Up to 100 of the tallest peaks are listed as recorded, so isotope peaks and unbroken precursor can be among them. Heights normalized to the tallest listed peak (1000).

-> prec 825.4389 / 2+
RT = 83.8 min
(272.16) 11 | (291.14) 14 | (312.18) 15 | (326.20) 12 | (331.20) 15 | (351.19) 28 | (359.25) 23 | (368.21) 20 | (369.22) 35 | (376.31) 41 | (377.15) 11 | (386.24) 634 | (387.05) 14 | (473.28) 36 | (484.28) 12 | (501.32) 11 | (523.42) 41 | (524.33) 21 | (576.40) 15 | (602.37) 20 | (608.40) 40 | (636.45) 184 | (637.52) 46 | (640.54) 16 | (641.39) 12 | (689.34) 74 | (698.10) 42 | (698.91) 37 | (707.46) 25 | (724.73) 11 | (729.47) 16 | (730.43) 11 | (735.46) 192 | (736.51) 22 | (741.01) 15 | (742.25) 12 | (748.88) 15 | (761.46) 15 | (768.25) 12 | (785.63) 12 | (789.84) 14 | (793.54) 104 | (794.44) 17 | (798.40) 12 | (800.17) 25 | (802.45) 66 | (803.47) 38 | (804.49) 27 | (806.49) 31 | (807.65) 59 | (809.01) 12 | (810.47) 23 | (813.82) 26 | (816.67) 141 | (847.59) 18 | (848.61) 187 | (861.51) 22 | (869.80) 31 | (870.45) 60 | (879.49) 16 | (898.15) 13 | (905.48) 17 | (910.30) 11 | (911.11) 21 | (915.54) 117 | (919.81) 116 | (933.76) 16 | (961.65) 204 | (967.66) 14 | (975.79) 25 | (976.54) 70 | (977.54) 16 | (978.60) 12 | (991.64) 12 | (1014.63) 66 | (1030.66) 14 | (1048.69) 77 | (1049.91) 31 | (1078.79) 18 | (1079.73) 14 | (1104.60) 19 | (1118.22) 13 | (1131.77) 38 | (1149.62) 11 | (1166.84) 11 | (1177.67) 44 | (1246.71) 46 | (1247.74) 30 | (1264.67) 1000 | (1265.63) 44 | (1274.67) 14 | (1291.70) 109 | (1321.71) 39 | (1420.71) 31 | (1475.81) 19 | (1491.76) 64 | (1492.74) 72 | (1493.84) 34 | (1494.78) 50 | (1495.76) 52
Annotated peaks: 359.25 [b_1] | 368.21 [y_4-18] | 369.22 [y_4-17] | 386.24 [y_4] | 387.05 [y_4 iso1] | 473.28 [b_2] | 608.40 [a_3] | 636.45 [b_3] | 637.52 [b_3 iso1] | 689.34 [y_7] | 707.46 [a_4] | 735.46 [b_4] | 736.51 [b_4 iso1] | 802.45 [y_8] | 803.47 [y_8 iso1] | 816.67 [precursor-18^2] | 848.61 [b_5] | 915.54 [y_9] | 961.65 [b_6] | 1014.63 [y_10] | 1048.69 [b_7] | 1131.77 [b_8-18] | 1177.67 [y_11] | 1246.71 [b_9-18] | 1264.67 [b_9] | 1265.63 [b_9 iso1] | 1291.70 [y_12] | 1321.71 [b_10]
Ranking:
#1 [+229.1629]-ENYVLLSTDGPGR [near certain, 99%]
Molecular formula: C69[13C]4H117N18[15N]O24
Backbone bonds with an ion: 9 of 12
Protein match: 5-phosphohydroxy-L-lysine phospho-lyase (PHYKPL, Q8IUZ5)
Location: 394-406
Observed mass: 1648.863 Da
Residues whose order the peaks leave open: T8-D9, P11-R13

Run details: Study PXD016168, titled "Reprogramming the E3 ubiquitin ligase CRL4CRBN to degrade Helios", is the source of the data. The sample analysed here came from Homo sapiens. Recorded for this sample: run type: fraction series; strain: Jurkat; material: cells; health: T-cell acute lymphoblastic leukemia cell line; time: 4 hours; tmt channels: vehicle (DMSO) x3, ALV1 1 µM, ALV2 1 µM; fraction: 23. Cleaved with trypsin. How were the spectra acquired? On Orbitrap Fusion Lumos, using CID. MS2 resolution: low (0.5 m/z tolerance).